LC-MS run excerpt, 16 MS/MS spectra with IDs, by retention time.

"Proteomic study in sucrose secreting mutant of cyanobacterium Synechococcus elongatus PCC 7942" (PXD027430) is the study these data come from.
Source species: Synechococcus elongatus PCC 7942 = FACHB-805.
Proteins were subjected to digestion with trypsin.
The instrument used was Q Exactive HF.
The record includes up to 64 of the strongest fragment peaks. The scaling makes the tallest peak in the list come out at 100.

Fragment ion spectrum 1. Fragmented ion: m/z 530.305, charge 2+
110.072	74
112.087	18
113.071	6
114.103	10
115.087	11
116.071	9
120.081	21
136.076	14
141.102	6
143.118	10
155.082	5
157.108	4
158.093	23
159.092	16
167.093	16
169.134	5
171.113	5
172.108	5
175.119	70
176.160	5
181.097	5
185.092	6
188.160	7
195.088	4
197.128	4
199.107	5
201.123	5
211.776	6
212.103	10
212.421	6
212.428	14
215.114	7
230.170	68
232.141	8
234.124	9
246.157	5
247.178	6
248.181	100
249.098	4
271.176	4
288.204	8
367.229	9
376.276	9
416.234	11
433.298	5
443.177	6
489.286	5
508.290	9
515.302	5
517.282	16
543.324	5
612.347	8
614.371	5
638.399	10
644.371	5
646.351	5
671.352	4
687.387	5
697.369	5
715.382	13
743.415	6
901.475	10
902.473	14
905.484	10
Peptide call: [TMT6plex]-GETPTIGR
How sure: secure, 99%
Other possibilities: n/a
Molecular formula: C42[13C]4H79N12[15N]O15; Monoisotopic mass: 1058.5923 Da; Bonds covered: 5 of 7; Neutral mass: 1058.595 Da
Ion assignments: R-17 immonium = 112.087; y1-18 = 157.108; y1-17 = 158.093; y1 = 175.119; y2-17 = 215.114; whole tag = 230.170; y2 = 232.141; b2 = 416.234; a3 = 489.286; b3 = 517.282; y5 = 543.324; y6 = 644.371; a5 = 687.387; b5-18 = 697.369; b5 = 715.382

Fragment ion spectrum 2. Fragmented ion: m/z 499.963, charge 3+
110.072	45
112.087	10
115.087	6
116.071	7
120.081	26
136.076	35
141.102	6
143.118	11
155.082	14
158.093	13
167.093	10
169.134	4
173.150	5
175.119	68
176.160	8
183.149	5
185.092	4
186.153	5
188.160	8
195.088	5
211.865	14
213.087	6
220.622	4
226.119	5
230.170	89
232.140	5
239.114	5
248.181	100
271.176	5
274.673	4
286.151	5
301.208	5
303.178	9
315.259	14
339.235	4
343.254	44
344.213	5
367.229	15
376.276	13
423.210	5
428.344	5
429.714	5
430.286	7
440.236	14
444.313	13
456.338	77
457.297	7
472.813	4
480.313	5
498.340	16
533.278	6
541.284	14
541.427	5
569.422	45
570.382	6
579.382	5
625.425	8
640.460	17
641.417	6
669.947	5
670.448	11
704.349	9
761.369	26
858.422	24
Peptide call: [TMT6plex]-ILIAPGYTHQR
How sure: secure, 99%
Other possibilities: n/a
Molecular formula: C66[13C]4H113N18[15N]O17; Monoisotopic mass: 1496.8666 Da; Bonds covered: 10 of 10; Neutral mass: 1496.867 Da
Ion assignments: H immonium = 110.072; R-17 immonium = 112.087; Y immonium = 136.076; internal PG = 155.082; y1-17 = 158.093; y1 = 175.119; y3^2 = 220.622; internal APG = 226.119; whole tag = 230.170; internal TH = 239.114; y2-17 = 286.151; y2 = 303.178; a1 = 315.259; b1 = 343.254; y3-17 = 423.210; a2 = 428.344; y7^2 = 429.714; y3 = 440.236; b2 = 456.338; y4 = 541.284; a3 = 541.427; b3 = 569.422; b4 = 640.460; y5 = 704.349; y6 = 761.369; y7 = 858.422

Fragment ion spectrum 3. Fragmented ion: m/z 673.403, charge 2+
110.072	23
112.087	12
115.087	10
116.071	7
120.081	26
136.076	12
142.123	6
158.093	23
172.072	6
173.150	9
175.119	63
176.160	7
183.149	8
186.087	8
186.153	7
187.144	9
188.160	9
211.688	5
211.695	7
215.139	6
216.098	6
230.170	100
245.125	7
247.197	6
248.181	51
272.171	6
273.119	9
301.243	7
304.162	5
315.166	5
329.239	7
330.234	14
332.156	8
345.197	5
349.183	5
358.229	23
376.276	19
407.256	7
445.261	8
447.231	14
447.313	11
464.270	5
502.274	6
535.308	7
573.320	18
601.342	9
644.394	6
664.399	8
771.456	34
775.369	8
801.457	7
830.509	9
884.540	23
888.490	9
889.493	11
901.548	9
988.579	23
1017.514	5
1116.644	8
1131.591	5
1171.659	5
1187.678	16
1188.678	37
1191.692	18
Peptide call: [TMT6plex]-QSAGVVLISSR
How sure: secure, 99%
Other possibilities: n/a
Molecular formula: C55[13C]4H105N16[15N]O18; Monoisotopic mass: 1344.7928 Da; Bonds covered: 8 of 10; Neutral mass: 1344.791 Da
Ion assignments: R-17 immonium = 112.087; y1-17 = 158.093; y1 = 175.119; internal SAG = 216.098; whole tag = 230.170; y2-17 = 245.125; internal SAGV = 315.166; a1 = 330.234; y3-17 = 332.156; y3 = 349.183; b1 = 358.229; b2 = 445.261; b4 = 573.320; precursor-18^2 = 664.399; b6 = 771.456; y8 = 830.509; b7 = 884.540; y9 = 901.548; y10 = 988.579

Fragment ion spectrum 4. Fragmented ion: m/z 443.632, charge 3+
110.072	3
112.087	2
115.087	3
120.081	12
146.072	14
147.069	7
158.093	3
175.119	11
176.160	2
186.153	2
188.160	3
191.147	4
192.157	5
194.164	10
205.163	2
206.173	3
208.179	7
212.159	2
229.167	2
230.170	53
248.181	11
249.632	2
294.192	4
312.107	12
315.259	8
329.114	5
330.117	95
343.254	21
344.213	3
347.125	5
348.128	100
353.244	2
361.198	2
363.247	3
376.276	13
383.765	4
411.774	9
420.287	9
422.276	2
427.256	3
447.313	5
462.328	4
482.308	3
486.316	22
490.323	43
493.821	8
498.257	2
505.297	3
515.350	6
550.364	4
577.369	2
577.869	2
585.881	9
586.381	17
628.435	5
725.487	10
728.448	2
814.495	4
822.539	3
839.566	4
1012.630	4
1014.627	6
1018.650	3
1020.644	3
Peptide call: [TMT6plex]-LFPPLRK[TMT6plex]
How sure: probable, 95%
Other possibilities: n/a
Molecular formula: C59[13C]8H111N13[15N]2O12; Monoisotopic mass: 1327.8746 Da; Bonds covered: 3 of 6; Neutral mass: 1327.874 Da
Ion assignments: R-17 immonium = 112.087; F immonium = 120.081; whole tag = 230.170; a1 = 315.259; b1 = 343.254; y4-17^2 = 363.247; y1 = 376.276; y5-17^2 = 411.774; y5^2 = 420.287; a2 = 462.328; b2 = 490.323; y6^2 = 493.821; y2-17 = 515.350; y3-17 = 628.435; y4-17 = 725.487; y5-17 = 822.539; y5 = 839.566

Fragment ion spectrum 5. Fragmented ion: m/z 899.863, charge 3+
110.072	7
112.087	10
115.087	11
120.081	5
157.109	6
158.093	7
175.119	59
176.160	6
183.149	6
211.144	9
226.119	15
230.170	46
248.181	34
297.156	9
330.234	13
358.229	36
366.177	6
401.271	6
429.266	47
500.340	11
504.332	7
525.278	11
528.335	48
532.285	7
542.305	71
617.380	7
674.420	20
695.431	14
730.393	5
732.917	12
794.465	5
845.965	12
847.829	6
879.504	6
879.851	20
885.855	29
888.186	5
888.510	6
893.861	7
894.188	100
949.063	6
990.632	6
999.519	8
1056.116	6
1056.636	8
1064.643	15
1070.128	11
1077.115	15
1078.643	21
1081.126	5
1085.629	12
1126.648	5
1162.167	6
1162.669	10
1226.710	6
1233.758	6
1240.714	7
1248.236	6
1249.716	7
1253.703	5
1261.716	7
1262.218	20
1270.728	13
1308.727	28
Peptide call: [TMT6plex]-QAVPLLRPERPLVGTGLEPQAAR
How sure: probable, 90%
Other possibilities: n/a
Molecular formula: C117[13C]4H206N35[15N]O33; Monoisotopic mass: 2696.5653 Da; Bonds covered: 10 of 22; Neutral mass: 2696.567 Da
Ion assignments: R-17 immonium = 112.087; y1-18 = 157.109; y1-17 = 158.093; y1 = 175.119; internal PL-28 = 183.149; internal PL = 211.144; internal PQ = 226.119; whole tag = 230.170; internal PQA = 297.156; a1 = 330.234; b1 = 358.229; a2 = 401.271; b2 = 429.266; a3 = 500.340; b7^2 = 504.332; y5-17 = 525.278; b3 = 528.335; y5 = 542.305; b9^2 = 617.380; b10^2 = 695.431; y14^2 = 732.917; y16^2 = 845.965; precursor-18^3 = 893.861; precursor-17^3 = 894.188; b16-17^2 = 949.063; b7-17 = 990.632; y10 = 999.519; b18-17^2 = 1070.128; y20-17^2 = 1077.115; b18^2 = 1078.643; y20^2 = 1085.629; y21-17^2 = 1126.648; y22-17^2 = 1162.167; y22-17^2 iso1 = 1162.669; b21^2 = 1226.710; b9 = 1233.758; y13 = 1308.727

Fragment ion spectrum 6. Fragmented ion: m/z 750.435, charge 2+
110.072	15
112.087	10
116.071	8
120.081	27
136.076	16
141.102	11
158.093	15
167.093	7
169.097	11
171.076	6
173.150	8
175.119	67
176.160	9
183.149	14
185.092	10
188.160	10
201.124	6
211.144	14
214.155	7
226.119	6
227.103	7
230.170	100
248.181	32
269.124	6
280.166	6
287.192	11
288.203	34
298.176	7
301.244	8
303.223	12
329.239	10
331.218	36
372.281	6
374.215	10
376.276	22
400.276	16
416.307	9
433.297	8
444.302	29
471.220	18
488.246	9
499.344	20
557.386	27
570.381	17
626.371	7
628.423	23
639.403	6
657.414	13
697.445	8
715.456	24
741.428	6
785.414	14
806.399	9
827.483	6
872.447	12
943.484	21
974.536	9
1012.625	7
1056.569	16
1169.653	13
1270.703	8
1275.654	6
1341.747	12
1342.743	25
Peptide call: [TMT6plex]-TLLASPLSPSER
How sure: secure, 99%
Other possibilities: n/a
Molecular formula: C63[13C]4H115N16[15N]O21; Monoisotopic mass: 1498.8558 Da; Bonds covered: 7 of 11; Neutral mass: 1498.855 Da
Ion assignments: R-17 immonium = 112.087; y1-17 = 158.093; y1 = 175.119; whole tag = 230.170; internal SPL-18 = 280.166; internal SPL = 298.176; a1 = 303.223; b1 = 331.218; a2 = 416.307; b2 = 444.302; y4-17 = 471.220; y4 = 488.246; b3 = 557.386; b4 = 628.423; b5-18 = 697.445; b5 = 715.456; precursor-18^2 = 741.428; y7 = 785.414; y8 = 872.447; y9 = 943.484; b8 = 1012.625; y10 = 1056.569; y11 = 1169.653
Likely also present: [TMT6plex]-GLVASTSEPATSINTSTDLR/3 at m/z 750.40, with y2 = 288.203; b2 = 400.276; b3 = 499.344; b4 = 570.381; b5 = 657.414; y7 = 806.399; b8 = 974.536; y12 = 1275.654

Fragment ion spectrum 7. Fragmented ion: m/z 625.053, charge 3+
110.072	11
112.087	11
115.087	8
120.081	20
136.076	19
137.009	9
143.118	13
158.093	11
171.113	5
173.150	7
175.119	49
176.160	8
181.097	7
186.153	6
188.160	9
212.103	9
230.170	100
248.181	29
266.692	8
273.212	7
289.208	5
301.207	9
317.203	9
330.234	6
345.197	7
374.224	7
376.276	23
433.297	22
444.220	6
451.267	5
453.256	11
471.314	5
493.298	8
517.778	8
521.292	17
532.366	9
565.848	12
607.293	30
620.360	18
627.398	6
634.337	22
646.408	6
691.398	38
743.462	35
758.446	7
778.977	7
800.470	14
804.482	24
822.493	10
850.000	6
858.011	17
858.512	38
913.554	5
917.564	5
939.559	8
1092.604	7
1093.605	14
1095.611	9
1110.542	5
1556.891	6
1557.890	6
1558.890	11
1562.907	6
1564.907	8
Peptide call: [TMT6plex]-SGFVALIGRPNVGK[TMT6plex]
How sure: secure, 99%
Other possibilities: n/a
Molecular formula: C80[13C]8H147N21[15N]2O21; Monoisotopic mass: 1872.1351 Da; Bonds covered: 12 of 13; Neutral mass: 1872.137 Da
Ion assignments: R-17 immonium = 112.087; F immonium = 120.081; whole tag = 230.170; a1 = 289.208; b1 = 317.203; b2 = 374.224; y1 = 376.276; y2 = 433.297; a3 = 493.298; b3 = 521.292; y3 = 532.366; b9^2 = 565.848; b4 = 620.360; y10^2 = 627.398; y4 = 646.408; b5 = 691.398; y5 = 743.462; y13^2 = 778.977; b6 = 804.482; b7 = 917.564; y7-17 = 939.559
Likely also present: [TMT6plex]-AVALSELYR/2 at m/z 625.87, with y1 = 175.119; y3 = 451.267; b3 = 471.314; b6 = 800.470; b7 = 913.554

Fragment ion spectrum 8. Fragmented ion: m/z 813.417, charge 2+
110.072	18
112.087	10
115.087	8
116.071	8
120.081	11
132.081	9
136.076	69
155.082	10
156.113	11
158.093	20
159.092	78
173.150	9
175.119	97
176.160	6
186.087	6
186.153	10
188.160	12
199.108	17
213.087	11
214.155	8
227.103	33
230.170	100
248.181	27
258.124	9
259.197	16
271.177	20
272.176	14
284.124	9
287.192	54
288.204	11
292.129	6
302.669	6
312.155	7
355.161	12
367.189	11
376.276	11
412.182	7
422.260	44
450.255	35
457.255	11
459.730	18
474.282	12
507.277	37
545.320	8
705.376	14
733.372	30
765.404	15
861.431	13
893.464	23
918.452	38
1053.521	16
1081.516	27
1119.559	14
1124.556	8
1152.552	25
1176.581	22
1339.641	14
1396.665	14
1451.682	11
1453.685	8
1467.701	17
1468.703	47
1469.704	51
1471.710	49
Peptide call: [TMT6plex]-GYGPEQGYAWLR
How sure: secure, 99%
Other possibilities: n/a
Molecular formula: C73[13C]4H109N18[15N]O20; Monoisotopic mass: 1624.8201 Da; Bonds covered: 10 of 11; Neutral mass: 1624.819 Da
Ion assignments: R-17 immonium = 112.087; Y immonium = 136.076; internal GP = 155.082; y1-17 = 158.093; W immonium = 159.092; y1 = 175.119; internal QG = 186.087; internal PE-28 = 199.108; internal PE = 227.103; whole tag = 230.170; internal AW = 258.124; a1 = 259.197; y2-17 = 271.177; internal GPE = 284.124; b1 = 287.192; y2 = 288.204; internal GYA = 292.129; internal PEQ = 355.161; internal GPEQ = 412.182; a2 = 422.260; b2 = 450.255; y3-17 = 457.255; y3 = 474.282; b3 = 507.277; y4 = 545.320; a5 = 705.376; b5 = 733.372; y6 = 765.404; b6 = 861.431; y7 = 893.464; b7 = 918.452; a8 = 1053.521; b8 = 1081.516; y9 = 1119.559; a9 = 1124.556; b9 = 1152.552; y10 = 1176.581; y11 = 1339.641

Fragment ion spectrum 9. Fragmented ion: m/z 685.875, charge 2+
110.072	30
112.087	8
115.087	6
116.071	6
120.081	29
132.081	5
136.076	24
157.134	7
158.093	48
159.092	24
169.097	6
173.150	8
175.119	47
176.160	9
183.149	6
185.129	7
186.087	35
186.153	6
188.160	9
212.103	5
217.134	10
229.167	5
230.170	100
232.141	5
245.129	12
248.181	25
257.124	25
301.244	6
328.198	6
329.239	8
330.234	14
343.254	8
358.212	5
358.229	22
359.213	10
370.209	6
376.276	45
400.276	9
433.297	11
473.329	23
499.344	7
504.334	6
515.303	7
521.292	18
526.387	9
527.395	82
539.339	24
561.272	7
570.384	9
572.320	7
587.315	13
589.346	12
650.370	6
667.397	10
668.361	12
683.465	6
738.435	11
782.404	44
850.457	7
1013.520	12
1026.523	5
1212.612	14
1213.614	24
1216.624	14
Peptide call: [TMT6plex]-QYFNPFLGR
How sure: secure, 99%
Other possibilities: n/a
Molecular formula: C63[13C]4H96N15[15N]O15; Monoisotopic mass: 1369.7346 Da; Bonds covered: 7 of 8; Neutral mass: 1369.735 Da
Ion assignments: R-17 immonium = 112.087; F immonium = 120.081; Y immonium = 136.076; y1-17 = 158.093; y1 = 175.119; whole tag = 230.170; y2 = 232.141; y3-17 = 328.198; a1 = 330.234; internal PFL = 358.212; b1 = 358.229; b2 = 521.292; y5-17 = 572.320; y5 = 589.346; b3 = 668.361; b4 = 782.404; y7 = 850.457; y8 = 1013.520; b6 = 1026.523
Likely also present: [TMT6plex]-VAVAILAAGK[TMT6plex]/2 at m/z 685.96, with y1 = 376.276; b2 = 400.276; y2 = 433.297; b3 = 499.344; y3 = 504.334; b4 = 570.384; b5 = 683.465

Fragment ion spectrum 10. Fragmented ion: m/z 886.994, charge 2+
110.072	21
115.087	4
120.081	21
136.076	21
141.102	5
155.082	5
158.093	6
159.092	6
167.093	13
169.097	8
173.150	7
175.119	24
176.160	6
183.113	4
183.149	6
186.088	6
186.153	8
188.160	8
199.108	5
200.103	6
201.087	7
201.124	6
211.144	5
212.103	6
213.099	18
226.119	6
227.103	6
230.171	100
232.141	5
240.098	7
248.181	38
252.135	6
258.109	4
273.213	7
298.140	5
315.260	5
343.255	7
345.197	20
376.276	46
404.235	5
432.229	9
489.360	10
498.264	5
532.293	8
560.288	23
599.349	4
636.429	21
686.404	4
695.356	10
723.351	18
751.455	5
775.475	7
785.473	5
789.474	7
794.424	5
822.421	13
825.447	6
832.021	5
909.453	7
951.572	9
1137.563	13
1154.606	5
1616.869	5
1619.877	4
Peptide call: [TMT6plex]-DSQYVSLDFLK[TMT6plex]
How sure: secure, 99%
Other possibilities: n/a
Molecular formula: C76[13C]8H131N15[15N]2O24; Monoisotopic mass: 1771.9762 Da; Bonds covered: 10 of 10; Neutral mass: 1771.973 Da
Ion assignments: F immonium = 120.081; Y immonium = 136.076; whole tag = 230.171; b1 = 345.197; y1 = 376.276; a2 = 404.235; b2 = 432.229; y2 = 489.360; a3 = 532.293; b3 = 560.288; y3 = 636.429; a4 = 695.356; b4 = 723.351; y4 = 751.455; a5 = 794.424; b5 = 822.421; b6 = 909.453; y6 = 951.572; b8 = 1137.563

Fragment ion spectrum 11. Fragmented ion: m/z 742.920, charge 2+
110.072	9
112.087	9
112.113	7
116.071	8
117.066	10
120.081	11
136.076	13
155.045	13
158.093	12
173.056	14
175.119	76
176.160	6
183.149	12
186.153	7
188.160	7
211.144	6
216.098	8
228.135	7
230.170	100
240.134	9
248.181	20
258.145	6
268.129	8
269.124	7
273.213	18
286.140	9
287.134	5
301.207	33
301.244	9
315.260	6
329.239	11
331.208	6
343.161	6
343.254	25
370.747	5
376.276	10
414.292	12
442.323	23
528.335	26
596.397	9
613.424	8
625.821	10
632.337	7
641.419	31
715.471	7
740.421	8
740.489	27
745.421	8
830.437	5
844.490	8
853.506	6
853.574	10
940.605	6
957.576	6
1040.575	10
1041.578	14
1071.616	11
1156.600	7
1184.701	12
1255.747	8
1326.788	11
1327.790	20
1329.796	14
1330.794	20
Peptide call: [TMT6plex]-VFTYLQSLER
How sure: probable, 90%
Other possibilities: n/a
Molecular formula: C66[13C]4H110N15[15N]O19; Monoisotopic mass: 1483.8238 Da; Bonds covered: 4 of 9; Neutral mass: 1483.825 Da
Ion assignments: R-17 immonium = 112.087; F immonium = 120.081; Y immonium = 136.076; y1-17 = 158.093; y1 = 175.119; whole tag = 230.170; y2-17 = 287.134; a1 = 301.244; b1 = 329.239; y5 = 632.337; b4 = 740.421; y6 = 745.421; b5 = 853.506; y9 = 1156.600
Likely also present: [TMT6plex]-ALNLVLSQIER/2 at m/z 742.95, with b2 = 414.292; b3 = 528.335; b4 = 641.419; b5 = 740.489; y7 = 844.490; b6 = 853.574; b7 = 940.605; y8 = 957.576; y9 = 1071.616; y10 = 1184.701

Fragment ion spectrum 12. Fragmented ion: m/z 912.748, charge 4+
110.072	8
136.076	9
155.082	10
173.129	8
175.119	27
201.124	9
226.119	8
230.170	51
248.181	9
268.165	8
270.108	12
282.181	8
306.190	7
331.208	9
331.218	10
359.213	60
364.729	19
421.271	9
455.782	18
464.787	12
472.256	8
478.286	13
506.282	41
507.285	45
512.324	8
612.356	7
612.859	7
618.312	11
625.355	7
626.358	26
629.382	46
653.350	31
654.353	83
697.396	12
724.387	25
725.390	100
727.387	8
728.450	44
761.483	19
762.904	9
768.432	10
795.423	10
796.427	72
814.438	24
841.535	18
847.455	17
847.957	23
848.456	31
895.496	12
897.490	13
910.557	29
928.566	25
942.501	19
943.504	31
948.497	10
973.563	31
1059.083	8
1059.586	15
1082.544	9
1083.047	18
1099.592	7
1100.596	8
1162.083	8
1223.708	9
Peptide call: [TMT6plex]-GLTQVLSIATLGTPGDAQELDDLHPDTQK[TMT6plex]R
How sure: probable, 90%
Other possibilities: n/a
Molecular formula: C152[13C]8H265N41[15N]2O53; Monoisotopic mass: 3646.9572 Da; Bonds covered: 10 of 29; Neutral mass: 3646.963 Da
Ion assignments: H immonium = 110.072; y1 = 175.119; whole tag = 230.170; internal PGD = 270.108; y8^2 = 612.356; y8^2 iso1 = 612.859; b4 = 629.382; y10^2 = 727.387; b5 = 728.450; y4 = 761.483; b6 = 841.535; b7-18 = 910.557; b7 = 928.566; y6 = 973.563; y17^2 = 1082.544; y17^2 iso1 = 1083.047; y8 = 1223.708

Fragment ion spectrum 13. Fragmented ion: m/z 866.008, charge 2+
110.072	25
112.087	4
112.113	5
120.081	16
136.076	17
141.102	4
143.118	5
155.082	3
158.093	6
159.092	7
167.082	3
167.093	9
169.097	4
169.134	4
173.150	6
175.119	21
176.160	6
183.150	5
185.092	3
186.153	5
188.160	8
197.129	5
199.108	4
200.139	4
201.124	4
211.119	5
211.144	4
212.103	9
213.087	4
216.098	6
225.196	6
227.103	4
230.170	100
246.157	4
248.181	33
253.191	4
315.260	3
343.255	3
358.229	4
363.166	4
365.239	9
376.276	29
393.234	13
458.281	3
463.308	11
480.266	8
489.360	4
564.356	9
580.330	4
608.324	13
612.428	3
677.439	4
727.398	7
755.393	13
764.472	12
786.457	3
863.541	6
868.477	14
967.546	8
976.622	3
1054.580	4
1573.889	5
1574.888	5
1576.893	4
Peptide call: [TMT6plex]-YSQFLVSLTSK[TMT6plex]
How sure: secure, 99%
Other possibilities: n/a
Molecular formula: C75[13C]8H133N15[15N]2O22; Monoisotopic mass: 1730.0020 Da; Bonds covered: 10 of 10; Neutral mass: 1730.001 Da
Ion assignments: F immonium = 120.081; Y immonium = 136.076; whole tag = 230.170; internal SQF = 363.166; a1 = 365.239; y1 = 376.276; b1 = 393.234; y2 = 463.308; b2 = 480.266; y3 = 564.356; a3 = 580.330; b3 = 608.324; y4 = 677.439; a4 = 727.398; b4 = 755.393; y5 = 764.472; y6 = 863.541; b5 = 868.477; b6 = 967.546; y7 = 976.622; b7 = 1054.580

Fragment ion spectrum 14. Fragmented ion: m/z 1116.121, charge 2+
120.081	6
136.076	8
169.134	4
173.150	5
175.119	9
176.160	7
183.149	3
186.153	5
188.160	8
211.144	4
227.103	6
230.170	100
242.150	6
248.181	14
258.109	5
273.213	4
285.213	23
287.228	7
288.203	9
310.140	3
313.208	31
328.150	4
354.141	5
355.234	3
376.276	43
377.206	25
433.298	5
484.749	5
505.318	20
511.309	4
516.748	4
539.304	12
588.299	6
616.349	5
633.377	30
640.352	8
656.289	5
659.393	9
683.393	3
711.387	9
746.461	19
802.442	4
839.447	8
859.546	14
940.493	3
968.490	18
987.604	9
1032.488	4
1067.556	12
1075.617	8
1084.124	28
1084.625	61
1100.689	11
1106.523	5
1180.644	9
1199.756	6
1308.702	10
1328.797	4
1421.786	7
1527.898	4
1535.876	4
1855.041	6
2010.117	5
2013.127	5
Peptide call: [TMT6plex]-M[Oxidation]PETAQEVLQLIQEK[TMT6plex]
How sure: secure, 99%
Other possibilities: n/a
Molecular formula: C92[13C]8H169N21[15N]2O31S; Monoisotopic mass: 2230.2285 Da; Bonds covered: 11 of 14; Neutral mass: 2230.227 Da
Ion assignments: whole tag = 230.170; internal PET-18 = 310.140; internal PET = 328.150; internal LQL = 355.234; y1 = 376.276; b1 = 377.206; y2 = 505.318; b3-64 = 539.304; y3-17 = 616.349; y3 = 633.377; b4-64 = 640.352; internal PETAQE = 656.289; b5-64 = 711.387; y4 = 746.461; b6-64 = 839.447; y5 = 859.546; b7-64 = 968.490; y6 = 987.604; b7 = 1032.488; b8-64 = 1067.556; precursor-64^2 = 1084.124; precursor-64^2 iso1 = 1084.625; y7 = 1100.689; b9-64 = 1180.644; y8 = 1199.756; b10-64 = 1308.702; y9 = 1328.797; b11-64 = 1421.786; y11 = 1527.898; y14 = 1855.041

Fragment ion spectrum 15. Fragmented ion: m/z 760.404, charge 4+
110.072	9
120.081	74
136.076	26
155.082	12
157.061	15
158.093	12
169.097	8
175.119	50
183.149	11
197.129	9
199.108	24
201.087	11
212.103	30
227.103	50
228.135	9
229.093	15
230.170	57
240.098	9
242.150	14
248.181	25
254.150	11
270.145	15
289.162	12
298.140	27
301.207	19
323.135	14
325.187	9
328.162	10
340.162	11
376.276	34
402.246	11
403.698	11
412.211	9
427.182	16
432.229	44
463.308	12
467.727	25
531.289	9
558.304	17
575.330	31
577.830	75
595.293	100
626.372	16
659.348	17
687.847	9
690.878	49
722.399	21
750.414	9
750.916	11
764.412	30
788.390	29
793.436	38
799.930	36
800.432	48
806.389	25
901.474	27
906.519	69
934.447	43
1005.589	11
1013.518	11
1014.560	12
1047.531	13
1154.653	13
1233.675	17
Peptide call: [TMT6plex]-APLRPGFADPEFAPEAELIEQELNR
How sure: secure, 99%
Other possibilities: n/a
Molecular formula: C134[13C]4H213N34[15N]O42; Monoisotopic mass: 3037.5712 Da; Bonds covered: 13 of 24; Neutral mass: 3037.587 Da
Ion assignments: F immonium = 120.081; y1-17 = 158.093; y1 = 175.119; whole tag = 230.170; y2 = 289.162; internal APE = 298.140; b1 = 301.207; y3 = 402.246; internal PEAE = 427.182; y4 = 531.289; b9^2 = 577.830; y5 = 659.348; b11^2 = 690.878; b12^2 = 764.412; y6 = 788.390; b13^2 = 799.930; b13^2 iso1 = 800.432; y7 = 901.474; y8 = 1014.560; b9 = 1154.653
Likely also present: [TMT6plex]-SDYPNQINNVLAFPGVFR/3 at m/z 760.74, with b2 = 432.229; y5 = 575.330; b3 = 595.293; y6 = 722.399; y7 = 793.436; b5 = 806.389; y8 = 906.519; b6 = 934.447; y9 = 1005.589; b7 = 1047.531; y11 = 1233.675

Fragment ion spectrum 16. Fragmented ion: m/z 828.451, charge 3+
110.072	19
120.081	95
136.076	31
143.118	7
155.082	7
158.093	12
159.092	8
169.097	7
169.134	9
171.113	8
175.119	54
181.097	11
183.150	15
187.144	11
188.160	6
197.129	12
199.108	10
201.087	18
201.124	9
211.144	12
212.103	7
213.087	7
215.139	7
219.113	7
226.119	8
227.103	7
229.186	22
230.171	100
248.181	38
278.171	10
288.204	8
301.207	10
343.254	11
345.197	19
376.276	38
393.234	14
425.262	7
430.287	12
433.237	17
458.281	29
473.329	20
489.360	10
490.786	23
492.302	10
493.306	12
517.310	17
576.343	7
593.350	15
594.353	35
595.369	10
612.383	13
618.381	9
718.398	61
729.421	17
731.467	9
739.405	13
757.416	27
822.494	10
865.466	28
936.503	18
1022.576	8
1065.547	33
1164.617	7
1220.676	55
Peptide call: [TMT6plex]-DIPYFAEVVPTAENIAVHIR
How sure: probable, 90%
Other possibilities: n/a
Molecular formula: C112[13C]4H180N27[15N]O32; Monoisotopic mass: 2482.3423 Da; Bonds covered: 14 of 19; Neutral mass: 2482.331 Da
Ion assignments: H immonium = 110.072; F immonium = 120.081; Y immonium = 136.076; internal AV-28 = 143.118; y1-17 = 158.093; internal VP-28 = 169.134; internal AV = 171.113; y1 = 175.119; internal PT-18 = 181.097; internal IP-28 = 183.150; internal VP = 197.129; internal PT = 199.108; internal AE = 201.087; internal IP = 211.144; internal FA = 219.113; whole tag = 230.171; y2 = 288.204; b1 = 345.197; y3 = 425.262; a2 = 430.287; b2 = 458.281; y5 = 595.369; b4 = 718.398; y7 = 822.494; b5 = 865.466; b6 = 936.503; y9 = 1022.576; b7 = 1065.547; b8 = 1164.617; y11 = 1220.676